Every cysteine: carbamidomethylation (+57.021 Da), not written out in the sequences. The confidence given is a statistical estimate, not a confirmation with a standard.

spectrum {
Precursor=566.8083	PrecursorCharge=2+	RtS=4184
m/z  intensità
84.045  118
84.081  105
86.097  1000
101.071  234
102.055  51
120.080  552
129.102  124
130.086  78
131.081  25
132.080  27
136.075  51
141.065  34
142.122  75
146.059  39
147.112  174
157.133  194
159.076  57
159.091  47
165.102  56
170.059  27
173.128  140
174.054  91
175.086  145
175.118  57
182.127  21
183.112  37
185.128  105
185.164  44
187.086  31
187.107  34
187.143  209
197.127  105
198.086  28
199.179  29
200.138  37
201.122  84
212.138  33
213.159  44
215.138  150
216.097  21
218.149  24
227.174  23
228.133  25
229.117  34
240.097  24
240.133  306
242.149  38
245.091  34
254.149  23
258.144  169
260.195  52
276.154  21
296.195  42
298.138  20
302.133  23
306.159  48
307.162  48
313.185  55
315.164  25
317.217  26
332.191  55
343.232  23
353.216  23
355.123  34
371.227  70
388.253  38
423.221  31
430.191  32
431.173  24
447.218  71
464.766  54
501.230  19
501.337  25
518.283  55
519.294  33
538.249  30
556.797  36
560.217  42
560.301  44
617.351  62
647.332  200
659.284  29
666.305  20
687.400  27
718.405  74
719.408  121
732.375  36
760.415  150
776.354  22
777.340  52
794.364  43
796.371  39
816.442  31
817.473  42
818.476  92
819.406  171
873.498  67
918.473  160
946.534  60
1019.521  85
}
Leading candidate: ITVSDVEEIK, 99%
Elemental formula: C49H85N11O19
Precursor error: -0.2 ppm
Backbone bonds with an ion: 8 of 9
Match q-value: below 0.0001
Protein: Inositol-1-monophosphatase (LOC115570187, A0A671WEN1)
Organism: Sparus aurata
Observed mass: 1131.602 Da
Order not shown by the fragments: none
Fragment ions: 86.097 is immonium L/I; 187.143 is a2; 147.112 is y1; 819.406 is y7; 918.473 is y8; 215.138 is b2; 129.102 is y1-H2O; 84.045 is immonium E-H2O; 84.081 is immonium K-NH3; 197.127 is b2-H2O; 1019.521 is y9; 130.086 is y1-NH3; 371.227 is y3-H2O; 617.351 is y5; 518.283 is y4; 260.195 is y2; 102.055 is immonium E; 296.195 is b3-H2O; 732.375 is y6; 431.173 is int SDVE; 302.133 is int VSD
Likely interfering peptide: GTVLLSIDNAK/2 at m/z 565.83, with 159.076 is b2; 218.149 is y2; 258.144 is b3; 332.191 is y3; 447.218 is y4; 560.301 is y5; 647.332 is y6; 760.415 is y7; 873.498 is y8

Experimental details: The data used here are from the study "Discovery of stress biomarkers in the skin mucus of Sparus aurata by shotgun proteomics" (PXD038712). The biological material was derived from Sparus aurata. Experimental condition: material: skin mucus; treatment: hypoxia. The protein sample was treated with trypsin for digestion. The data come from Q Exactive.